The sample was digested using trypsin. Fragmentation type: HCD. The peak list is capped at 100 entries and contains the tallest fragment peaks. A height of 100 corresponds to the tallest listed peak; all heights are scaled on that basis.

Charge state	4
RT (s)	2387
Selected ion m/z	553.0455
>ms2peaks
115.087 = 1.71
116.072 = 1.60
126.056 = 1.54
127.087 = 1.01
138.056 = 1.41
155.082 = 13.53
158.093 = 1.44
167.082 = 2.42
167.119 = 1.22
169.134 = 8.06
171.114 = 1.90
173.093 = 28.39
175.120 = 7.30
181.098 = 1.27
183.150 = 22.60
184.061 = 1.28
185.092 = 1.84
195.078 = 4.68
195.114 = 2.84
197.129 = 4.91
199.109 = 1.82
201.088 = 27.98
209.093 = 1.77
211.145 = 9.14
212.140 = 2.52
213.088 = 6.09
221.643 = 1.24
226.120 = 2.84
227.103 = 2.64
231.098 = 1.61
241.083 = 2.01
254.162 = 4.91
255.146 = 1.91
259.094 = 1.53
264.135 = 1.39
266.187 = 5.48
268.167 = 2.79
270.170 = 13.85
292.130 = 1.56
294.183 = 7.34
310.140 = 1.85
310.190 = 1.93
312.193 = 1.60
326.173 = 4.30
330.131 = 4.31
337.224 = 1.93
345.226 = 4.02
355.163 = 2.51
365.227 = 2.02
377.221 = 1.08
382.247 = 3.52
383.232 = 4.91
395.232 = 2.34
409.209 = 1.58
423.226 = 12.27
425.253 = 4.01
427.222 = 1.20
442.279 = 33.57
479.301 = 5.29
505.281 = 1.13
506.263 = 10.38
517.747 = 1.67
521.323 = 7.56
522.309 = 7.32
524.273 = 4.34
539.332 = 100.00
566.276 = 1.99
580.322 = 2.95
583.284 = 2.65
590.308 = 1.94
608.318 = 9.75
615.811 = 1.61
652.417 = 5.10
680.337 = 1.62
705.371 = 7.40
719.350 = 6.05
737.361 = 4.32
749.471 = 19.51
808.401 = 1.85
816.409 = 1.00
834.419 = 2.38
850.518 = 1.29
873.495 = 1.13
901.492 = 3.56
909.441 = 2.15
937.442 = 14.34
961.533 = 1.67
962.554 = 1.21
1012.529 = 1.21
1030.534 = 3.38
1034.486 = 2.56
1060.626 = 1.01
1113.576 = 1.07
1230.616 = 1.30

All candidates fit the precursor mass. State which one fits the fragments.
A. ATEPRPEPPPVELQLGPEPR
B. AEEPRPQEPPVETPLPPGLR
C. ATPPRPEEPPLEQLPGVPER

It's B: AEEPRPQEPPVETPLPPGLR.

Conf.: near certain
Explained peaks: 175.120 y1; 345.226 y3; 442.279 y4; 221.643 y4^2; 539.332 y5; 270.170 y5^2; 652.417 y6; 749.471 y7; 850.518 y8; 201.088 b2; 330.131 b3; 583.284 b5; 680.337 b6; 808.401 b7; 937.442 b8; 1034.486 b9; 517.747 b9^2; 566.276 b10^2; 1230.616 b11; 615.811 b11^2; 158.093 y1-NH3; 425.253 y4-NH3; 522.309 y5-NH3; 1060.626 y10-H2O; 173.093 a2; 909.441 a8; 127.087 internal PG-CO; 155.082 internal PG; 167.119 internal PP-CO; 169.134 internal PV-CO; 171.114 internal GL; 181.098 internal TP-H2O; 183.150 internal PL-CO; 195.114 internal PP; 197.129 internal PV; 199.109 internal TP; 209.093 internal EP-H2O; 211.145 internal PL; 213.088 internal ET-H2O; 226.120 internal PQ; 227.103 internal EP; 231.098 internal ET; 241.083 internal EE-H2O; 254.162 internal PR; 259.094 internal EE; 268.167 internal PGL; 294.183 internal PPV; 312.193 internal TPL; 326.173 internal PVE; 355.163 internal PQE; 423.226 internal EPPV; 427.222 internal PVET; 524.273 internal PPVET; 608.318 internal PRPQE; 705.371 internal PRPQEP